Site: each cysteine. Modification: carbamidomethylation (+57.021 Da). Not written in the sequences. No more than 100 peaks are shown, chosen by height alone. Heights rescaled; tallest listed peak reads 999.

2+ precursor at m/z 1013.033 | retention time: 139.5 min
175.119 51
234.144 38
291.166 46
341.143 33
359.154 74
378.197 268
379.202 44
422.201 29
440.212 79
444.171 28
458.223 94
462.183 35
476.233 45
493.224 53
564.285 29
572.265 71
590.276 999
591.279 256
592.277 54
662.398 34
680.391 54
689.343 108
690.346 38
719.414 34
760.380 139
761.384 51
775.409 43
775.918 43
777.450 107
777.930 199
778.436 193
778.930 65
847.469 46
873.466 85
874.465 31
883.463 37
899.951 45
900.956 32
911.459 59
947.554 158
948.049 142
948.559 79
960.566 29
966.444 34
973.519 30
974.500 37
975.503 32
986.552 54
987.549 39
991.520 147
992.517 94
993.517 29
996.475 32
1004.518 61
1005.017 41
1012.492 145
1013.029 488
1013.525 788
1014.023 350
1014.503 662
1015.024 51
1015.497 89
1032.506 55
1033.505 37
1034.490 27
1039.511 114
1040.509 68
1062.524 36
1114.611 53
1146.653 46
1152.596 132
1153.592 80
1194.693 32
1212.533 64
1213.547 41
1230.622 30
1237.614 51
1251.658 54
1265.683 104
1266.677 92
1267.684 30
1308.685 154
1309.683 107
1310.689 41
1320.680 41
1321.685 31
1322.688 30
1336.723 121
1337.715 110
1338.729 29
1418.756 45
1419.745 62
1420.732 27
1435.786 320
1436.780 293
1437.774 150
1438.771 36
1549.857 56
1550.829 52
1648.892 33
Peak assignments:
y2 +SK 234.144
y3 +G 291.166
y4 +S 378.197
y5 +D 493.224
y6 +P 590.276
y7 +V 689.343
y8 +A 760.380
y9 +I 873.466
y10 +I 986.552
y11 +Q 1114.611
y12 +H 1251.658
y13 +G 1308.685
y15 2+ +IQ 775.409
y16 +V 1648.892
b5 476.233
b9 911.459
b10 +Q 1039.511
b11 +I 1152.596
b12 +I 1265.683
b13 +A 1336.723
b14 +V 1435.786
y6-H2O 572.265
b4-H2O 359.154
b5-H2O 458.223
b14-NH3 1418.756
a9 883.463
prec-NH3 2+ 1004.518
prec 2+ 1013.029
int(PDSGS) 444.171
y4 isotope 379.202
y6 isotope 591.279
y7 isotope 690.346
y8 isotope 761.384
y9 isotope 874.465
y10 isotope 987.549
prec-NH3 2+ isotope 1005.017
prec 2+ isotope 1013.525
prec 2+ 2nd isotope 1014.023
b10 isotope 1040.509
b11 isotope 1153.592
b12 isotope 1266.677
b12 2nd isotope 1267.684
y13 isotope 1309.683
y13 2nd isotope 1310.689
b13 isotope 1337.715
b13 2nd isotope 1338.729
b14 isotope 1436.780
b14 2nd isotope 1437.774
b14 3rd isotope 1438.771
Putative peptide: STTSVIQGHQIIAVPDSGSK (prob. 0.99)
Monoisotopic mass: 2024.0538 Da
Intensity explained: 64%
Protein: AT-rich interactive domain-containing protein 2 (ARID2, Q68CP9)
Organism: Homo sapiens
Stretches of unproven order: S1-S4, I6-Q7, S19-K20

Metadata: The sample material stems from Homo sapiens. The experiment used HCD for fragmentation.